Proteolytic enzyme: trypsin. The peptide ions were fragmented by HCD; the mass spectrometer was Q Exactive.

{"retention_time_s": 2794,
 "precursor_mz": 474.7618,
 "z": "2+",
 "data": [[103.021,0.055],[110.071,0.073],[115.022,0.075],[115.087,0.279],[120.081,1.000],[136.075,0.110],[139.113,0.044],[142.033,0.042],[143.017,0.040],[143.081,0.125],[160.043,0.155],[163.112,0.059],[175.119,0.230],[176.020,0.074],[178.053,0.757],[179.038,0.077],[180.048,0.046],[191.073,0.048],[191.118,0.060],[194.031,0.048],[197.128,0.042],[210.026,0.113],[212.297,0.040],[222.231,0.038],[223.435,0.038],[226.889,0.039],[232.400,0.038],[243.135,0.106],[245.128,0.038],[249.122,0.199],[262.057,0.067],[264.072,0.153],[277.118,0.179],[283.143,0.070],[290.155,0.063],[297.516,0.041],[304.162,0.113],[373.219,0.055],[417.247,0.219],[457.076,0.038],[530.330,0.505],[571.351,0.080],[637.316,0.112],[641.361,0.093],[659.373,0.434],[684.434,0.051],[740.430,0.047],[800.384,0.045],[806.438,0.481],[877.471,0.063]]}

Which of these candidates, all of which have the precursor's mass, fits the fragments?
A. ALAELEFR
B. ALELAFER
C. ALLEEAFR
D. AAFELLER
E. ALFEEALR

The answer is D.

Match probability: 0.99
Interpreted peaks: Imm-F (120.08); y4+ (530.33); y6+ (806.44); y5+ (659.37); a2+ (115.09); y1+ (175.12); y3+ (417.25); FE-CO internal (249.12); FE internal (277.12); b2+ (143.08); y2+ (304.16); EL internal (243.14); y5-H2O+ (641.36); b3+ (290.16); y7+ (877.47)